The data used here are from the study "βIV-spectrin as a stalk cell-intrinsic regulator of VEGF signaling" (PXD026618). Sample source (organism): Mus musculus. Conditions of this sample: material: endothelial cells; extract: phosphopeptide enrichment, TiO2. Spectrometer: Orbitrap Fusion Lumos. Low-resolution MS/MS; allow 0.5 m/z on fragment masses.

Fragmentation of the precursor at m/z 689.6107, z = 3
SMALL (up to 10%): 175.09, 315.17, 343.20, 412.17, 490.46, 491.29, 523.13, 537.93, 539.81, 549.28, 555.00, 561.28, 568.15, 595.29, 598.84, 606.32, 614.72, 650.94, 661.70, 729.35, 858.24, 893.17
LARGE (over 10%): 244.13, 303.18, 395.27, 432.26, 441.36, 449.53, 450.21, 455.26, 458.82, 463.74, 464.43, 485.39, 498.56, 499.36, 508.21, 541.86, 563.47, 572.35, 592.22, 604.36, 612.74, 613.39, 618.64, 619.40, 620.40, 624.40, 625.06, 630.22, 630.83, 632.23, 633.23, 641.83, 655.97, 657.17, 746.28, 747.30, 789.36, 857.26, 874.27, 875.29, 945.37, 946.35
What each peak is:
y1 +R: 175.09
y2 +Q: 303.18
y3 +E: 432.26
y4 +E: 561.28
y5 +A: 632.23
y6 +N: 746.28
y7 +Q: 874.27
y8 +A: 945.37
y9(2+) +H: 541.86
b2 +RS: 244.13
b3 +V: 343.20
y6-NH3: 729.35
b4-H3PO4: 412.17
b5-H3PO4: 549.28
b5-NH3: 630.22
b6-H3PO4: 606.32
a3: 315.17
parent-H3PO4(3+): 657.17
y8+i: 946.35
Candidates, best first:
1) RSVS(+79.97)HGS(+79.97)NHAQNAEEQR | 98%
Modified residues: phosphorylation on S4 and phosphorylation on S7
Elemental formula: C74H121N31O35P2
Calculated monoisotopic mass: 2065.8117 Da
Bonds covered: 11 of 16
Protein match: Protein PRRC2C (Prrc2c, Q3TLH4)
Location: 898-914
Taxon: Mus musculus
Measured neutral mass: 2065.810 Da
Residues the ladder does not order: R1-S2, S4-N8